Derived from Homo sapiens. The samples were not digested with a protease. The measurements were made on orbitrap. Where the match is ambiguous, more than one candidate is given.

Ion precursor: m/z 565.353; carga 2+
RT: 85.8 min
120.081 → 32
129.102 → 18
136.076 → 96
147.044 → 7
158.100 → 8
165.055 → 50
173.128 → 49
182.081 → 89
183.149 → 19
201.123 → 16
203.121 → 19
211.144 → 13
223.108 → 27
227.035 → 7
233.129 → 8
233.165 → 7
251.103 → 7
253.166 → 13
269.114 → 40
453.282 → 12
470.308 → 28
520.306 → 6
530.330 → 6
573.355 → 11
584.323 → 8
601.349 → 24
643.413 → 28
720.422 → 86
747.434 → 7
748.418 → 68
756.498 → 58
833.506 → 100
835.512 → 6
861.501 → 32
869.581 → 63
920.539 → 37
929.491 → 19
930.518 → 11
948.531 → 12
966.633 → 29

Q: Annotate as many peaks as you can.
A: {"imm(Y)": 136.076, "a2": 233.129, "y4": 530.330, "y5": 643.413, "y6": 756.498, "y7": 869.581, "y8": 966.633}

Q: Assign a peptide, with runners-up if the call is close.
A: YPLLLREIL
Probability: 0.99
Probably mixed in: SLLRMFLSY, charge 2, m/z 565.31; its peaks: y1 182.081, b2 201.123, y2 269.114, b4 470.308, b5 601.349, b6 748.418, b7 861.501, y7 929.491, b8 948.531